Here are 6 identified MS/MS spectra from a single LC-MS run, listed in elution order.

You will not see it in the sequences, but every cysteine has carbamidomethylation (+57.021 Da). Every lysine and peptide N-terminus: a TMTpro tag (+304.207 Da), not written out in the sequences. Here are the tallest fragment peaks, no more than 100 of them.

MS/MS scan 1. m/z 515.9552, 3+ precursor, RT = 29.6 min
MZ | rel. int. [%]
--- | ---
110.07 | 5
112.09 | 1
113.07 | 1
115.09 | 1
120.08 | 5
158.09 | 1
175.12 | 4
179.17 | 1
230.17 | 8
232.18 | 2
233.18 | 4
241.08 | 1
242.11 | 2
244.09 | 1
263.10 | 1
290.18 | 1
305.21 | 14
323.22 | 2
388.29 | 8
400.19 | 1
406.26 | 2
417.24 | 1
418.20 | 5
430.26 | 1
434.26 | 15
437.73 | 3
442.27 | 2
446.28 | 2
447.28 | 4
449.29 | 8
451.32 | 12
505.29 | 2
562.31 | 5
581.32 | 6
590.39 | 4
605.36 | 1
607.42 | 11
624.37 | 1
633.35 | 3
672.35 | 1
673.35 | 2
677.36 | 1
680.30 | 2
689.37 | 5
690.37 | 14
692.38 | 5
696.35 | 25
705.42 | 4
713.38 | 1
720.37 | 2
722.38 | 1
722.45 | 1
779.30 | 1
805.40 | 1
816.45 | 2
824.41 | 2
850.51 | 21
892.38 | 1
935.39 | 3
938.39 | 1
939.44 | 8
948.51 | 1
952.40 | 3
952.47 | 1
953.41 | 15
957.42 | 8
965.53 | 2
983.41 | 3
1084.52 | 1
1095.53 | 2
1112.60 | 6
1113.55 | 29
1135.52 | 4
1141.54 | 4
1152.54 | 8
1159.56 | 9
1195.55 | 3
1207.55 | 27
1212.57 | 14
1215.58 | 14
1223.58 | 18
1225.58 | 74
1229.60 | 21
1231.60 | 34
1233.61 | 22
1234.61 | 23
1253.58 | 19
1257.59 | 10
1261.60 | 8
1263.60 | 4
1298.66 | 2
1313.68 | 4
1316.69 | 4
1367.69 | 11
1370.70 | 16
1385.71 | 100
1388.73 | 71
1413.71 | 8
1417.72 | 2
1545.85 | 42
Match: EFDQDRK (90%)
Matched intensity: 20% | Source protein: Microtubule-associated protein 2 (Map2, P15146)
Fragment assignments: 451.32 -> y1 | 607.42 -> y2 | 722.45 -> y3 | 850.51 -> y4 | 965.53 -> y5 | 1112.60 -> y6 | 434.26 -> b1 | 581.32 -> b2 | 696.35 -> b3 | 824.41 -> b4 | 939.44 -> b5 | 1095.53 -> b6 | 590.39 -> y2-NH3 | 705.42 -> y3-NH3 | 417.24 -> y4-NH3++ | 948.51 -> y5-NH3 | 406.26 -> a1 | 1545.85 -> parent | 112.09 -> immonium R-NH3 | 120.08 -> immonium F | 305.21 -> intact tag

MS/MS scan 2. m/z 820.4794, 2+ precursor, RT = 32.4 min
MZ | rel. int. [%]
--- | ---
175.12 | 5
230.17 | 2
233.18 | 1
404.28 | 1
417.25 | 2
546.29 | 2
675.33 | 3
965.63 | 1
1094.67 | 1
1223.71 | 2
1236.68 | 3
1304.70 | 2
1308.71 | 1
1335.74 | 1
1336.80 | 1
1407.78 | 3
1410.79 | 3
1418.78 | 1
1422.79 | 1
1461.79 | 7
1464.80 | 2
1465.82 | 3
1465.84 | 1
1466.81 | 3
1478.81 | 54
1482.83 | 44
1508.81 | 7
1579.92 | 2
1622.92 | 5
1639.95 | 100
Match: VKEEEIER (90%)
Matched intensity: 47% | Source protein: Homer protein homolog 1 (Homer1, Q9Z214)
Fragment assignments: 175.12 -> y1 | 417.25 -> y3 | 546.29 -> y4 | 675.33 -> y5 | 1236.68 -> y7 | 404.28 -> b1 | 965.63 -> b3 | 1094.67 -> b4 | 1223.71 -> b5 | 1336.80 -> b6 | 1465.84 -> b7 | 1639.95 -> parent

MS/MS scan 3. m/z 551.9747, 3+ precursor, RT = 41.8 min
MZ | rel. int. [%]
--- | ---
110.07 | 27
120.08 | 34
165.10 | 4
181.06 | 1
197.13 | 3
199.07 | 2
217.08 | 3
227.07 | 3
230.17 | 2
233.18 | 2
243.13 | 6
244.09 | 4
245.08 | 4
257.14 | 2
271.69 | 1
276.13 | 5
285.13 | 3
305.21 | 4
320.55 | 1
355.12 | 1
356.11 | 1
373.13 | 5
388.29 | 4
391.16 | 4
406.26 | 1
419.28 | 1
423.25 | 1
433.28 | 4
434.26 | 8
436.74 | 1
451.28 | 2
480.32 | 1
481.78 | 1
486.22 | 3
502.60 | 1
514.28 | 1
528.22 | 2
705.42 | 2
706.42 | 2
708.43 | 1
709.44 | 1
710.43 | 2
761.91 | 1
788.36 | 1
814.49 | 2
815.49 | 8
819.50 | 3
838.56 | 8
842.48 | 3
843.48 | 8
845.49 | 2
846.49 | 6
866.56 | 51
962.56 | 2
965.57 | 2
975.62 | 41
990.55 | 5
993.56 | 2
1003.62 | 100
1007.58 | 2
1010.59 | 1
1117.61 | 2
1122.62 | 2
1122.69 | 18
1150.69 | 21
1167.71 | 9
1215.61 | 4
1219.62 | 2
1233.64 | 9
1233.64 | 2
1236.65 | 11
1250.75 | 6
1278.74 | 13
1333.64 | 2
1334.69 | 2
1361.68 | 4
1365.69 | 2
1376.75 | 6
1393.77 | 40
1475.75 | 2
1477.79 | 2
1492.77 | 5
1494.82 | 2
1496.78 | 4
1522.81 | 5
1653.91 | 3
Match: EKHFQDEL (99%)
Matched intensity: 75% | Source protein: Thioredoxin domain-containing protein 12 (Txndc12, Q498E0)
Fragment assignments: 788.36 -> y6 | 434.26 -> b1 | 866.56 -> b2 | 1003.62 -> b3 | 1150.69 -> b4 | 1278.74 -> b5 | 1393.77 -> b6 | 1522.81 -> b7 | 761.91 -> b7++ | 243.13 -> y2-H2O | 486.22 -> y4-H2O | 1376.75 -> b6-NH3 | 406.26 -> a1 | 838.56 -> a2 | 975.62 -> a3 | 1122.69 -> a4 | 1250.75 -> a5 | 1494.82 -> a7 | 1653.91 -> parent | 217.08 -> internal DE-CO | 227.07 -> internal DE-H2O | 244.09 -> internal QD | 245.08 -> internal DE | 257.14 -> internal HF-CO | 276.13 -> internal FQ | 285.13 -> internal HF | 355.12 -> internal QDE-H2O | 373.13 -> internal QDE | 391.16 -> internal FQD | 528.22 -> internal HFQD | 845.49 -> internal KHFQ | 110.07 -> immonium H | 120.08 -> immonium F | 305.21 -> intact tag

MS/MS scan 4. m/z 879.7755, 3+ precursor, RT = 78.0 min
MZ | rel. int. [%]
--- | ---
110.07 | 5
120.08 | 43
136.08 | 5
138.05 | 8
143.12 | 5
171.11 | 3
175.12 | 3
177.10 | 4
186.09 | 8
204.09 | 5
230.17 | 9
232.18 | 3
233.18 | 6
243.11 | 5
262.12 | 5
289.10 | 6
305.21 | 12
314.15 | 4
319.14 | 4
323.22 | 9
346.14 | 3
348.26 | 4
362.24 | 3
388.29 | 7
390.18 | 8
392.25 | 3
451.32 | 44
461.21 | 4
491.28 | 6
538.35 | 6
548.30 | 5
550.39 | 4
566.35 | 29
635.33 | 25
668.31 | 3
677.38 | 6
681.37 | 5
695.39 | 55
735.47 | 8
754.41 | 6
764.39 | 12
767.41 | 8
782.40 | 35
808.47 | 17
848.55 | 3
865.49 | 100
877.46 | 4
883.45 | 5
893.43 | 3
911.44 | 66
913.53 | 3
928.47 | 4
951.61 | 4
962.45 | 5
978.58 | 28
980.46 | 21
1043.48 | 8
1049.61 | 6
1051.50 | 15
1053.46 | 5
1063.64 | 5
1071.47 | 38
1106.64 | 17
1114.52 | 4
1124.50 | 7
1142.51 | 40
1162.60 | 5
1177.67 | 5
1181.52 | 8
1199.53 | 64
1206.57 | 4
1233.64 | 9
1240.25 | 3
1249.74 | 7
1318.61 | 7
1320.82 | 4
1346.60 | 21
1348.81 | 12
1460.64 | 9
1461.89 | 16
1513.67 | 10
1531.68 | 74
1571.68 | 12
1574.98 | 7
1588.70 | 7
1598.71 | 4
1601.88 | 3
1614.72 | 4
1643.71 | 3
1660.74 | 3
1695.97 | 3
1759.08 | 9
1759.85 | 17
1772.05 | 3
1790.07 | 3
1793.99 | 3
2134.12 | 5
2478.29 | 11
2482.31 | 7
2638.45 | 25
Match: GEGSFECAGFNAGAIGIEDK (99%)
Matched intensity: 72% | Source protein: Kelch repeat and BTB (POZ) domain containing 3 (Predicted), isoform CRA_a (Kbtbd3, A6KQJ4)
Fragment assignments: 451.32 -> y1 | 566.35 -> y2 | 695.39 -> y3 | 808.47 -> y4 | 865.49 -> y5 | 978.58 -> y6 | 1049.61 -> y7 | 1106.64 -> y8 | 1177.67 -> y9 | 928.47 -> y15++ | 362.24 -> b1 | 491.28 -> b2 | 548.30 -> b3 | 635.33 -> b4 | 782.40 -> b5 | 911.44 -> b6 | 1071.47 -> b7 | 1142.51 -> b8 | 1199.53 -> b9 | 1346.60 -> b10 | 1460.64 -> b11 | 1531.68 -> b12 | 1588.70 -> b13 | 677.38 -> y3-H2O | 764.39 -> b5-H2O | 893.43 -> b6-H2O | 1053.46 -> b7-H2O | 1124.50 -> b8-H2O | 1181.52 -> b9-H2O | 1513.67 -> b12-H2O | 1571.68 -> b13-NH3 | 754.41 -> a5 | 883.45 -> a6 | 1043.48 -> a7 | 1114.52 -> a8 | 1318.61 -> a10 | 143.12 -> internal IG-CO | 171.11 -> internal IG | 186.09 -> internal NA | 243.11 -> internal NAG | 262.12 -> internal FN | 289.10 -> internal CAG | 314.15 -> internal NAGA | 319.14 -> internal GFN | 390.18 -> internal AGFN | 120.08 -> immonium F | 305.21 -> intact tag
Probably mixed in: DVKPSNVLINTLGQVK, charge 3, m/z 879.88; its peaks: 550.39 -> y2 | 735.47 -> y4 | 848.55 -> y5 | 951.61 -> b3 | 1063.64 -> y7 | 1249.74 -> b6 | 1348.81 -> b7 | 1461.89 -> b8 | 1574.98 -> b9 | 1790.07 -> b11

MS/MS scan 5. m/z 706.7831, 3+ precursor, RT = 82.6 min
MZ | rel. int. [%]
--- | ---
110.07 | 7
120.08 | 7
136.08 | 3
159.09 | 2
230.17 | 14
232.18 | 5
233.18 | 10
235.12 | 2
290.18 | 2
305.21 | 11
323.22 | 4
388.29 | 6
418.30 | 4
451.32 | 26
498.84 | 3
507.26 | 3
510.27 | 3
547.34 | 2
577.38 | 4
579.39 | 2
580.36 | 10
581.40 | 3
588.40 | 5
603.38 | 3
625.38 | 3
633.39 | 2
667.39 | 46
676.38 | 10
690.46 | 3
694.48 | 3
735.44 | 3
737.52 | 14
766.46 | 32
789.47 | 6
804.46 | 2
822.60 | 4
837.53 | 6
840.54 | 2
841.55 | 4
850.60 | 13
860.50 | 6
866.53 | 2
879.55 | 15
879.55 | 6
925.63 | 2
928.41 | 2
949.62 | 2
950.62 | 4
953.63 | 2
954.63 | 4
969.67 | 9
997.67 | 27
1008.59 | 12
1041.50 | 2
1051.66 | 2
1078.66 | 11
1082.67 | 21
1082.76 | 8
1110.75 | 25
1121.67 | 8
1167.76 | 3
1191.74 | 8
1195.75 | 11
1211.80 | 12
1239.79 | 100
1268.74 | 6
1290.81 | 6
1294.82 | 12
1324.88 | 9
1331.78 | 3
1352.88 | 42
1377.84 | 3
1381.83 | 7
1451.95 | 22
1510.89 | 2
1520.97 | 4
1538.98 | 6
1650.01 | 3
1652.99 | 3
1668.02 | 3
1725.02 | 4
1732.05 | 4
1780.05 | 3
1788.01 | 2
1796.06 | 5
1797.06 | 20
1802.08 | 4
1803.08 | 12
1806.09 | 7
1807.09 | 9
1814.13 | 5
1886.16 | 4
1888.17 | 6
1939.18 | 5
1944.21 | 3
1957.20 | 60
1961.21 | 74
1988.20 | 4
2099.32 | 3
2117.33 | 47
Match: KLFLEIVSEK (99%)
Matched intensity: 48% | Source protein: Monoacylglycerol lipase ABHD6 (Abhd6, Q5XI64)
Fragment assignments: 451.32 -> y1 | 580.36 -> y2 | 667.39 -> y3 | 766.46 -> y4 | 879.55 -> y5 | 1008.59 -> y6 | 1121.67 -> y7 | 1268.74 -> y8 | 1381.83 -> y9 | 737.52 -> b1 | 850.60 -> b2 | 997.67 -> b3 | 1110.75 -> b4 | 1239.79 -> b5 | 1352.88 -> b6 | 1451.95 -> b7 | 1538.98 -> b8 | 1668.02 -> b9 | 1520.97 -> b8-H2O | 1650.01 -> b9-H2O | 822.60 -> a2 | 969.67 -> a3 | 1082.76 -> a4 | 1211.80 -> a5 | 1324.88 -> a6 | 120.08 -> immonium F | 305.21 -> intact tag

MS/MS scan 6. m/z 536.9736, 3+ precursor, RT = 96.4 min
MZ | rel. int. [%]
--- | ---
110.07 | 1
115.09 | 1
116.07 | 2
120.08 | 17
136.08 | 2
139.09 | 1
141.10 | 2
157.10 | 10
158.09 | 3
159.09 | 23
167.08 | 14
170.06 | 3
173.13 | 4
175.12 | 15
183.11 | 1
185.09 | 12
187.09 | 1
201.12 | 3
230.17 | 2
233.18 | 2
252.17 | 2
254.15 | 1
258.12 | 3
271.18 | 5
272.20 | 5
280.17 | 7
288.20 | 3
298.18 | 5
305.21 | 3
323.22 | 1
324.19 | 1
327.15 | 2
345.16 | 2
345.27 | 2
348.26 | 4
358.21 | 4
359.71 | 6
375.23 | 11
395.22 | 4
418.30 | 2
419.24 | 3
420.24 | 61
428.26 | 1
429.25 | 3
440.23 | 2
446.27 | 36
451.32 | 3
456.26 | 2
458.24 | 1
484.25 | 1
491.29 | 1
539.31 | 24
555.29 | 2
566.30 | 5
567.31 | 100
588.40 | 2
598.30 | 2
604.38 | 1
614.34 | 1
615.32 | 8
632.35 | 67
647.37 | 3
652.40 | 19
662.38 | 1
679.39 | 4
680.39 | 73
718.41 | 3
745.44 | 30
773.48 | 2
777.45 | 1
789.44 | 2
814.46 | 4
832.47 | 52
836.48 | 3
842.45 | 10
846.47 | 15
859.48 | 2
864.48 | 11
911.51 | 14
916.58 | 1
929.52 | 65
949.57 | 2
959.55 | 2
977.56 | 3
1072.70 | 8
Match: DFLPSLWASIR (99%)
Matched intensity: 88%
Fragment assignments: 175.12 -> y1 | 288.20 -> y2 | 375.23 -> y3 | 446.27 -> y4 | 632.35 -> y5 | 745.44 -> y6 | 832.47 -> y7 | 929.52 -> y8 | 420.24 -> b1 | 567.31 -> b2 | 680.39 -> b3 | 777.45 -> b4 | 864.48 -> b5 | 977.56 -> b6 | 158.09 -> y1-NH3 | 271.18 -> y2-NH3 | 358.21 -> y3-NH3 | 428.26 -> y4-H2O | 429.25 -> y4-NH3 | 614.34 -> y5-H2O | 615.32 -> y5-NH3 | 814.46 -> y7-H2O | 911.51 -> y8-H2O | 456.26 -> y8-H2O++ | 662.38 -> b3-H2O | 846.47 -> b5-H2O | 959.55 -> b6-H2O | 539.31 -> a2 | 652.40 -> a3 | 836.48 -> a5 | 949.57 -> a6 | 157.10 -> internal PS-CO | 167.08 -> internal PS-H2O | 173.13 -> internal SL-CO | 183.11 -> internal SL-H2O | 185.09 -> internal PS | 201.12 -> internal SL | 258.12 -> internal WA | 280.17 -> internal LPS-H2O | 298.18 -> internal LPS | 327.15 -> internal WAS-H2O | 345.16 -> internal WAS | 458.24 -> internal SLWA | 484.25 -> internal PSLW | 555.29 -> internal PSLWA | 120.08 -> immonium F | 159.09 -> immonium W | 305.21 -> intact tag

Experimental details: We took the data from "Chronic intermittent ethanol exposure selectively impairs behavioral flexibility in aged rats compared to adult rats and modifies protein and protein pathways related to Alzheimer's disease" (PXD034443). Source organism: Rattus norvegicus. The digestion used trypsin. Which instrument? Q Exactive HF.